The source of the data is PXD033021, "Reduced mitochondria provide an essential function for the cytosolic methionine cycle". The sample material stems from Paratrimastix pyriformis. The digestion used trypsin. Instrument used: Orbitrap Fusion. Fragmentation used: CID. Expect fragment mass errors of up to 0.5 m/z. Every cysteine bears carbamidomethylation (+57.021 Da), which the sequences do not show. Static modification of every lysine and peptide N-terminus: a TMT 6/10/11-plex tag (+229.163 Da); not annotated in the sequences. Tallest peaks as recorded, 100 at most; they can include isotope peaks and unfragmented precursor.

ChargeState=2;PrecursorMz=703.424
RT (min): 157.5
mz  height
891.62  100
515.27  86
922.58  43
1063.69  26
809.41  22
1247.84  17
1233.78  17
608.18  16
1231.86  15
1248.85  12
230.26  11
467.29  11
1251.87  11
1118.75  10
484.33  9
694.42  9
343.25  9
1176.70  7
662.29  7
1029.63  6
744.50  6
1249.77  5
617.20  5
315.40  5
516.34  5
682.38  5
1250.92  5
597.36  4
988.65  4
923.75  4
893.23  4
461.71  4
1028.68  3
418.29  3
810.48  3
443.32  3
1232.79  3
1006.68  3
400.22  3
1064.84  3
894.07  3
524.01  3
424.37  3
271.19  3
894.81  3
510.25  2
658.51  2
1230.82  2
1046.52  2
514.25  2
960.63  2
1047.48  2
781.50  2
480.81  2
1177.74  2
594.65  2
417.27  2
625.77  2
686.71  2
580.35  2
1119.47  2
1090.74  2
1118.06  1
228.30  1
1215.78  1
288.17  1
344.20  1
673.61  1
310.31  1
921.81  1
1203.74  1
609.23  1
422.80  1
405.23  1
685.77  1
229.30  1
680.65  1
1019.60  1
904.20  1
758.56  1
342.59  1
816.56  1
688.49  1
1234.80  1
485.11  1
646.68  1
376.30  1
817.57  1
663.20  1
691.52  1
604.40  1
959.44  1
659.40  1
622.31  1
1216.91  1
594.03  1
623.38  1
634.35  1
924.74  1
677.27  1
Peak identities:
- y2-NH3, 271.19
- a1, 315.40
- b1, 343.25
- b2, 400.22
- y4-NH3, 467.29
- y4, 484.33
- b3, 515.27
- b3 isotope, 516.34
- y5, 597.36
- b4, 662.29
- b4 isotope, 663.20
- precursor-H2O^2, 694.42
- y6, 744.50
- b5, 809.41
- b5 isotope, 810.48
- y7, 891.62
- b6, 922.58
- b6 isotope, 923.75
- y8-H2O, 988.65
- y8, 1006.68
- y9-NH3, 1046.52
- y9, 1063.69
- y9 isotope, 1064.84
- b8, 1118.75
- b9, 1231.86
- b9 isotope, 1232.79
Sequence: LGDFFLPVLR
Confidence: very high, 99%
Calculated mass: 1404.8332 Da | Backbone bonds with an ion: 8 of 9 | From protein: UNC93-like protein MFSD11 (PAPYR_1033, A0ABQ8UTE4) | Protein positions: 232-241 | Precursor neutral mass: 1404.833 Da | Order not fixed by the main ion series: P7-V8